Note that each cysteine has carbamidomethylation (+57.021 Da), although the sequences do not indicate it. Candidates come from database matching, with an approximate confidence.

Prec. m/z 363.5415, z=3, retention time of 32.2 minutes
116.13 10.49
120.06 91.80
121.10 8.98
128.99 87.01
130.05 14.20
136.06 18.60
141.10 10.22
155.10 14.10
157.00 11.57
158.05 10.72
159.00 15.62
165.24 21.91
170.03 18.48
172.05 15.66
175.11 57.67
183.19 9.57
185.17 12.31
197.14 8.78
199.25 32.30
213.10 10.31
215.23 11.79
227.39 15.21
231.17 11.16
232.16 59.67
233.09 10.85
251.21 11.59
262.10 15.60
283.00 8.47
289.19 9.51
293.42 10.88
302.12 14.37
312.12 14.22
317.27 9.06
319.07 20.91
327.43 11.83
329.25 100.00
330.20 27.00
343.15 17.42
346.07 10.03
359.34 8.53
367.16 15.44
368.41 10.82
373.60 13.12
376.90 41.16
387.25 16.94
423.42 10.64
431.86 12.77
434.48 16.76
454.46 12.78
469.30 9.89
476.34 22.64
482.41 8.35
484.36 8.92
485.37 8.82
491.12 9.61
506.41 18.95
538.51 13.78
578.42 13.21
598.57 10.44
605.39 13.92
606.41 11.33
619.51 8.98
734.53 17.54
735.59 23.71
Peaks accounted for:
  175.11 y1
  232.16 y2
  329.25 y3
  476.34 y4
  605.39 y5
  734.53 y6
  431.86 y7^2
  484.36 b4
  199.25 a2
  327.43 a3
  120.06 imm(F)
Peptide: LIKEEFPGR (0.99)
Modified residues: none; Calculated mass: 1087.6026 Da; Cleavages seen: 7 of 8; Measured neutral mass: 1087.603 Da

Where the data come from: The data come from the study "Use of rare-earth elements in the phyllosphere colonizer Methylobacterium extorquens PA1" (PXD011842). Sample species: Methylorubrum extorquens PA1. Sample details: strain: PA1; material: bacterial cells. enzyme=trypsin. MS/MS on Orbitrap Fusion, fragmentation by HCD. Fragment masses are of low resolution, good to about 0.5 m/z.